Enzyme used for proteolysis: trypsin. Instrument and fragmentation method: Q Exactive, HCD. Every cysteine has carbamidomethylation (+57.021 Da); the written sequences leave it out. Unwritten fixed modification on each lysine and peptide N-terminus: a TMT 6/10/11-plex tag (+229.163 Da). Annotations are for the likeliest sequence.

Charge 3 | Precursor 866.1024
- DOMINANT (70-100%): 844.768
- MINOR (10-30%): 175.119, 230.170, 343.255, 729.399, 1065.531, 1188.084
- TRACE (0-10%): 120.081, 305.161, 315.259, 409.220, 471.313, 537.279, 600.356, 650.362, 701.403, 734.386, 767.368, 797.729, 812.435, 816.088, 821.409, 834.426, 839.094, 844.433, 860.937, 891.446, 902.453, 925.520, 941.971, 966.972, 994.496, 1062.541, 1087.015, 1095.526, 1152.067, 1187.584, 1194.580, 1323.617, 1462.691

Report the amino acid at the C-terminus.
It is arginine (R).

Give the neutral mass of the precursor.
Taking the proton mass 1.00728 off the m/z and then multiplying by 3 gives 2595.285 Da.

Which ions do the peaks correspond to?
175.12 (y1), 409.22 (y3), 537.28 (y4), 650.36 (y5), 994.50 (y8), 1065.53 (y9), 1194.58 (y10), 1323.62 (y11), 860.94 (y14^2), 343.26 (b1), 471.31 (b2), 600.36 (b3), 729.40 (b4), 305.16 (y2-NH3), 734.39 (y6-NH3), 1462.69 (y12-NH3), 812.44 (b5-CH4SO), 925.52 (b6-CH4SO), 315.26 (a1), 701.40 (a4), 844.77 (precursor-CH4SO^3), 120.08 (F immonium), 230.17 (cleaved tag)

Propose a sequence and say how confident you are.
1) LQEEM[Oxidation]LQREEAENTLQSFR | 0.99

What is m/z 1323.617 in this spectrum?
Identity of m/z 1323.617: y11 - the last 11 residues (EEAENTLQSFR), charge 1+.

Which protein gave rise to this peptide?
Vimentin (VIM, P08670), residues 189 to 207.